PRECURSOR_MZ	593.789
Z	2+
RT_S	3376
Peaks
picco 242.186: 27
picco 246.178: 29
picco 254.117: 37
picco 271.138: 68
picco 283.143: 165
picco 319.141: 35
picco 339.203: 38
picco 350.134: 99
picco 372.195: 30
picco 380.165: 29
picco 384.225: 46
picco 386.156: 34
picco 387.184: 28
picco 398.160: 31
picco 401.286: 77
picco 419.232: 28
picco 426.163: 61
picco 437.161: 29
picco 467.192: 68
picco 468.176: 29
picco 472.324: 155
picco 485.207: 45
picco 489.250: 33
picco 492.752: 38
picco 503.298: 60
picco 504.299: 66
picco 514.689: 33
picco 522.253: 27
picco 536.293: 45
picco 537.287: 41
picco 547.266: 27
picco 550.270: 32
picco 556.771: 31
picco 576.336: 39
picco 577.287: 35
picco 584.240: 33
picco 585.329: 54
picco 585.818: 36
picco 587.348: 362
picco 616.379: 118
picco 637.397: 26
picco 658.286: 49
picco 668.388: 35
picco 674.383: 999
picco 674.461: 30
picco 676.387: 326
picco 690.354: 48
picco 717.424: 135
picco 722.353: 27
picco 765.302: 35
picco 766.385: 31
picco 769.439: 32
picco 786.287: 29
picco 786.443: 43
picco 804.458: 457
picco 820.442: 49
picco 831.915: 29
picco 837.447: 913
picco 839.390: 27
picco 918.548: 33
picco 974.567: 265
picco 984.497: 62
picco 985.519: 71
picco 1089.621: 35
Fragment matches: y3 +IIR at 401.286; y4 +A at 472.324; y5 +D at 587.348; y6 +S at 674.383; y7 +Y at 837.447; y7²⁺ at 419.232; y8 +F at 984.497; y8²⁺ at 492.752; y9²⁺ +D at 550.270; b3 +SDF at 350.134; b7 at 786.287; SDAI internal at 387.184; DFY internal at 426.163
Suggested sequence: SDFYSDAIIR
Confidence: 99%
Intensity explained: 47%
Protein: Putative MetA-pathway of phenol degradation (SAMN05444388_105168, A0A1M5NYD2)
Location: 245-254
Order not shown by the fragments: I8-R10
Further peaks fit a co-eluting peptide: VNGISTILQSR (2+, m/z 594.34): b3 at 271.138; b4 at 384.225; y5 at 616.379; y6 at 717.424; y7 at 804.458

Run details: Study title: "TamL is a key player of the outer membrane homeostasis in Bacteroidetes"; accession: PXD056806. The specimen is from Flavobacterium johnsoniae. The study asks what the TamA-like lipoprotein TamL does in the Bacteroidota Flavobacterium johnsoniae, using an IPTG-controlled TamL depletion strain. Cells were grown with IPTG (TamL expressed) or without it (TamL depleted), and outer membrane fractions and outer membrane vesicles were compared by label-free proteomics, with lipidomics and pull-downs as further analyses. Sample details: medium: CYE medium. Digestion enzyme: trypsin. MS/MS acquired on timsTOF Pro.